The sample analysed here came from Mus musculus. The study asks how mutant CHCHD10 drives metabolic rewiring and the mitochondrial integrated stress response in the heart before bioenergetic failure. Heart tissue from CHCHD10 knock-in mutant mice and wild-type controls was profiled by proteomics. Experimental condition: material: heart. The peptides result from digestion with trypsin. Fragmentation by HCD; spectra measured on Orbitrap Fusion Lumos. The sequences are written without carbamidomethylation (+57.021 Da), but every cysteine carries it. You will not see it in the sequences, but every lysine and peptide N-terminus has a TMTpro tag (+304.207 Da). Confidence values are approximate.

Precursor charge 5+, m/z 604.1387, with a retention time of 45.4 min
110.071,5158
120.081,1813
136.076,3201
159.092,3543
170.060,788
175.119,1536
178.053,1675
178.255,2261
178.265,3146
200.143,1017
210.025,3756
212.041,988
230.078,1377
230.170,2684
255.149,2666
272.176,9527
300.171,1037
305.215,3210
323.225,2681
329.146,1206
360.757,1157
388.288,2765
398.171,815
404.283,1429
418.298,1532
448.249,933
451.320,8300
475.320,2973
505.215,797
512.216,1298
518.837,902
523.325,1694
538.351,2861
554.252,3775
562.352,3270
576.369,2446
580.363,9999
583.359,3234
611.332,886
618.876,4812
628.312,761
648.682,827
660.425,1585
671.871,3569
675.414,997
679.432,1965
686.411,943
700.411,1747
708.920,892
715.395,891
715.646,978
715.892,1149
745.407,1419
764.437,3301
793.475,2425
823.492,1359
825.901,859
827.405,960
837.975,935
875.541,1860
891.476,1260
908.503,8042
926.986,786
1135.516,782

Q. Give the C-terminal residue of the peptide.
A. Arginine, symbol R.

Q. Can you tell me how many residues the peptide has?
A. Peptide length = 18 residues.

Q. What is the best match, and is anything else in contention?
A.
1) KLEGEAYQFHCAVPGNKR (very high)

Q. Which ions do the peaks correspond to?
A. y1 +R at 175.119; y5 at 875.541; y7++ +AV at 523.325; y9++ +HC at 671.871; y9+++ at 448.249; y10++ +F at 745.407; b4++ at 518.837; b5++ +E at 583.359; b6++ +A at 618.876; b7++ +Y at 700.411; b8++ +Q at 764.437; b9++ +F at 837.975; immonium H at 110.071; immonium F at 120.081; immonium Y at 136.076; cleaved tag at 305.215

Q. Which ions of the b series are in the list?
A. b4, b5, b6, b7, b8 and b9.

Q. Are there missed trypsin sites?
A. 2, located after K1 and K17.

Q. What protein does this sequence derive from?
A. Intermembrane lipid transfer protein VPS13C (Vps13c, Q8BX70), residues 3621 to 3638.

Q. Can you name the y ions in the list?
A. y1, y5, y7, y9 and y10.